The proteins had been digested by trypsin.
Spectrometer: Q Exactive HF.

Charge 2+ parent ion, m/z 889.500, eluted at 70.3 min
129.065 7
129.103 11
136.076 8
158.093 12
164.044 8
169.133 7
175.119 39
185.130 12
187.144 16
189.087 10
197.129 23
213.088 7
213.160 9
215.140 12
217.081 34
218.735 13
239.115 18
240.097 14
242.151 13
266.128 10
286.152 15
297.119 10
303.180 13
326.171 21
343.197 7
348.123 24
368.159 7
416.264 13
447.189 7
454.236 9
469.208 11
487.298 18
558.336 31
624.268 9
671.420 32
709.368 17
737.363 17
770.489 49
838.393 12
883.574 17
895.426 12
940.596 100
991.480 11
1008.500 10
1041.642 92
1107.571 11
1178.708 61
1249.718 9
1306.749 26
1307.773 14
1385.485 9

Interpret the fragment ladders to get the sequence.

Precursor at m/z 889.500 and 2+, hence neutral mass 1776.985 Da.

y-ion ladder, read starting at the C-terminus, from H2O plus a proton (19.018):
y1 175.119: +156.101 = R
y2 303.180: +128.061 = Q
y3 416.264: +113.084 = L/I
y4 487.298: +71.034 = A
y5 558.336: +71.038 = A
y6 671.420: +113.084 = L/I
y7 770.489: +99.069 = V
y8 883.574: +113.085 = L/I
y9 940.596: +57.022 = G
y10 1041.642: +101.046 = T
y11 1178.708: +137.066 = H
y(n) 1306.749: +128.041 = a gap that fits Q, or A + G (order open)
From the end of the y ladder to the whole peptide (MH+): 471.24 = residues not identified by this step

Reading the b ions from the N-terminus, with a proton (1.007) as the start:
b2 215.140: +214.133 = a gap that fits L/I + T (order open)
b(n) 737.363: +522.223 = residues not identified by this step
b(n) 838.393: +101.030 = T
b(n) 895.426: +57.033 = G
b(n) 1008.500: +113.074 = L/I
b(n) 1107.571: +99.071 = V

Across the two ladders, b 215.140 to the complement of y 1306.749: 257.11 = a gap that fits A + W, or E + Q (order open)

Partial sequence: [214.133][257.11][128.041]HTGLVLAALQR. L stands for leucine or isoleucine, which have the same mass.

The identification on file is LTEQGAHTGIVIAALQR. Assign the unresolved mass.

Gap 214.133 -> LT (214.132)
Gap 257.11 -> EQ (257.101)
Gap 128.041 -> GA (128.059)
The whole peptide comes to 1776.985 Da, against 1776.985 measured.

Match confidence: firm, 99%
Identified fragments:
ion	m/z
int. GA	129.065
y1-NH3+	158.093
y1+	175.119
int. IA	185.130
a2+	187.144
b2-H2O+	197.129
int. IV	213.160
b2+	215.140
int. HT	239.115
int. LQ	242.151
y2-NH3+	286.152
y2+	303.180
b3-H2O+	326.171
y3+	416.264
b4-H2O+	454.236
y4+	487.298
y5+	558.336
y6+	671.420
a7+	709.368
b7+	737.363
y7+	770.489
b8+	838.393
y8+	883.574
b9+	895.426
y9+	940.596
b10-NH3+	991.480
b10+	1008.500
y10+	1041.642
b11+	1107.571
y11+	1178.708
y12+	1249.718
y13+	1306.749